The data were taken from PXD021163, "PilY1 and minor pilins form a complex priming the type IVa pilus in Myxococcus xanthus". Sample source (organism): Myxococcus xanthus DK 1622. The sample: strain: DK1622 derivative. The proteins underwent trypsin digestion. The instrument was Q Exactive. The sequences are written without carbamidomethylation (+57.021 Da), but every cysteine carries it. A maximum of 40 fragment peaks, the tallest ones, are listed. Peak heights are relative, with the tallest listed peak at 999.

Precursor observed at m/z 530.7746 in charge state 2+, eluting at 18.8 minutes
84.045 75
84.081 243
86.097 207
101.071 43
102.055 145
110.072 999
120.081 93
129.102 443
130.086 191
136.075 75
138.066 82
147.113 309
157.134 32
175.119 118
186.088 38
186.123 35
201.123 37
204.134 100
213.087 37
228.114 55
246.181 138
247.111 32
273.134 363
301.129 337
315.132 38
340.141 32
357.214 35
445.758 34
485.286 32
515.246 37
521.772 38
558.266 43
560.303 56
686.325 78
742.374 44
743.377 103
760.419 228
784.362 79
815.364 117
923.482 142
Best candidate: HYSLGQEVK
Match probability: 99%
Elemental formula: C47H73N13O15; Calculated mass: 1059.5349 Da; Mass error: -0.2 ppm; Intensity explained: 82%; Backbone bonds with an ion: 7 of 8; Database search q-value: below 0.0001; Protein match: Ribosomal protein S1 family protein (MXAN_3559, Q1D6H1); Protein positions: 483-491; Order not fixed by the main ion series: S3-L4
Assignments:
84.045 75 E-H2O immonium
84.081 243 K-NH3 immonium
86.097 207 L/I immonium
101.071 43 Q immonium
102.055 145 E immonium
110.072 999 H immonium
120.081 93 ?
129.102 443 y1-H2O
130.086 191 y1-NH3
136.075 75 Y immonium
138.066 82 ?
147.113 309 y1
157.134 32 ?
175.119 118 ?
186.088 38 int. GQ
186.123 35 ?
201.123 37 int. SL
204.134 100 ?
213.087 37 ?
228.114 55 ?
246.181 138 y2
247.111 32 ?
273.134 363 a2
301.129 337 b2
315.132 38 int. GQE
340.141 32 ?
357.214 35 y3-H2O
445.758 34 ?
485.286 32 ?
515.246 37 ?
521.772 38 precursor-H2O(2+)
558.266 43 b5
560.303 56 y5
686.325 78 b6
742.374 44 ?
743.377 103 ?
760.419 228 y7
784.362 79 ?
815.364 117 b7
923.482 142 y8